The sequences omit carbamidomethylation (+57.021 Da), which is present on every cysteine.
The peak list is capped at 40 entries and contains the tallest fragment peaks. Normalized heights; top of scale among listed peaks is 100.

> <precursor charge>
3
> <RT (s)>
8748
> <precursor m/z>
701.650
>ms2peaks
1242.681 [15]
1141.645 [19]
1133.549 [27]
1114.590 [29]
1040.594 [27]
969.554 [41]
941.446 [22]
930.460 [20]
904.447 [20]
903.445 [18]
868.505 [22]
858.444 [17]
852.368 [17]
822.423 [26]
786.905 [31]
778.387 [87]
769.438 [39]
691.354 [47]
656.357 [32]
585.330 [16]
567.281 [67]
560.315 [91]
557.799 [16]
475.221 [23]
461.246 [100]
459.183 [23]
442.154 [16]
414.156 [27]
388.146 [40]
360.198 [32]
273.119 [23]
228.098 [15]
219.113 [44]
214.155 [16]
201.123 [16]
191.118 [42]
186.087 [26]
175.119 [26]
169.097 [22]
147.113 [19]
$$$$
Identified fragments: 175.119 -> y1+, 191.118 -> a2+, 219.113 -> b2+, 360.198 -> y3+, 461.246 -> y4+, 475.221 -> int. FEPT, 560.315 -> y5+, 691.354 -> y6+, 778.387 -> y7+, 941.446 -> y8+
Sequences that fit:
* AFEPTQEEETYSMVTANR, high, 90%
Elemental formula: C89H135N23O34S; Monoisotopic mass: 2101.9262 Da; Intensity explained: 41%; Bonds covered: 8 of 17; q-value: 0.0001; Order taken from the database: A1-F2, E3-T10, A16-N17

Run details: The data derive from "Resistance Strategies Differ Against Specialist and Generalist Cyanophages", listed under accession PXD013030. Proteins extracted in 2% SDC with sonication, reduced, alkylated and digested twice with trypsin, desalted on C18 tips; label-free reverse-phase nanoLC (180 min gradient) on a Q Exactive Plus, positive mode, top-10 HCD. Conditions of this sample: organism: Synechococcus; treatment: cyanophage infection. Cleaved with trypsin. MS/MS fragmentation: HCD.